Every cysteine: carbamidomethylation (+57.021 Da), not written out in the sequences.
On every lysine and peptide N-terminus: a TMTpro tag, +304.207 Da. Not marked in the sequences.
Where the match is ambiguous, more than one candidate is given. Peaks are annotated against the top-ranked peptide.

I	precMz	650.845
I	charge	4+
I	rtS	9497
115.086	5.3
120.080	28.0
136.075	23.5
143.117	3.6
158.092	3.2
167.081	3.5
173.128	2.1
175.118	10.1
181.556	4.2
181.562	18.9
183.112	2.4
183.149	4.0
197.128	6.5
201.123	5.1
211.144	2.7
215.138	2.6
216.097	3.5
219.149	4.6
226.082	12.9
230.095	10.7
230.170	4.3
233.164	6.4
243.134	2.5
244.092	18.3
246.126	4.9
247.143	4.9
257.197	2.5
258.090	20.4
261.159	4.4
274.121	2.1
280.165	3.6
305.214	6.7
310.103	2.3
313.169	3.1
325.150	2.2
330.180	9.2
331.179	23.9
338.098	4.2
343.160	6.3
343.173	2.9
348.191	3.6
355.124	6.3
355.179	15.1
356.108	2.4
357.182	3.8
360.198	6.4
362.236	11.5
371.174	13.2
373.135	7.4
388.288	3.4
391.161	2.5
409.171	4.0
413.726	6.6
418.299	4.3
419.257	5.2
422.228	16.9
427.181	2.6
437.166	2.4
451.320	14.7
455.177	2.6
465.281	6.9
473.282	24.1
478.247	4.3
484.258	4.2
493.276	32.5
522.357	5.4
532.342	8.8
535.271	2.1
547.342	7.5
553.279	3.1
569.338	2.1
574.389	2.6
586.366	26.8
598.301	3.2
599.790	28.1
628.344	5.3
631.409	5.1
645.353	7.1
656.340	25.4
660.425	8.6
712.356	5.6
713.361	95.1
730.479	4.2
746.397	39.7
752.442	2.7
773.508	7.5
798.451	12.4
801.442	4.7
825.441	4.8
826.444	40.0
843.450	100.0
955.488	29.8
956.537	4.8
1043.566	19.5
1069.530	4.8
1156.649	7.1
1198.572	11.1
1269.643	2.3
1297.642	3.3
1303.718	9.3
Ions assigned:
175.118 y1 +R
360.198 y3 +NA
473.282 y4 +L
586.366 y5 +I
746.397 y6 +C
843.450 y7 +P
422.228 y7++
956.537 y8 +L
1043.566 y9 +S
1156.649 y10 +L
1303.718 y11 +F
362.236 b1 +G
493.276 b2 +M
656.340 b3 +Y
713.361 b4 +G
826.444 b5 +I
955.488 b6 +E
1069.530 b7 +N
1198.572 b8 +E
1297.642 b9 +V
158.092 y1-NH3
343.173 y3-NH3
569.338 y5-NH3
465.281 a2
628.344 a3
798.451 a5
1269.643 a9
173.128 LS-CO internal
183.112 LS-H2O internal
183.149 LP-CO internal
201.123 LS internal
211.144 LP internal
215.138 IE-CO internal
216.097 EN-CO internal
219.149 VF-CO internal
226.082 EN-H2O internal
230.095 PC-CO internal
233.164 FL-CO internal
243.134 IE internal
244.092 EN internal
246.126 CI-CO internal
247.143 VF internal
258.090 PC internal
261.159 FL internal
274.121 CI internal
325.150 NEV-H2O internal
330.180 FLS-H2O internal
343.160 NEV internal
348.191 FLS internal
355.124 ENE-H2O internal
371.174 LPC internal
373.135 ENE internal
484.258 LPCI internal
598.301 PCILN internal
120.080 imm. F
136.075 imm. Y
305.214 tag ion
Potential peptides:
1. GMYGIENEVFLSLPCILNAR, probability 99%
Modified residues: only the fixed ones; Bonds covered: 18 of 19; Protein match: L-lactate dehydrogenase B chain (LDHB, P07195); Order not fixed by the main ion series: N18-A19

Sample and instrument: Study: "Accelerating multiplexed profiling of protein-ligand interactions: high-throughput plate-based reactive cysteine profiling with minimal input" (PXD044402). Sample origin: Homo sapiens. Sample details: strain: HEK293T; material: cell lysate; extract: DBIA-labelled cysteine peptides, streptavidin enrichment. Protease for the digest: trypsin. MS2 spectra: HCD, acquired on Orbitrap Eclipse.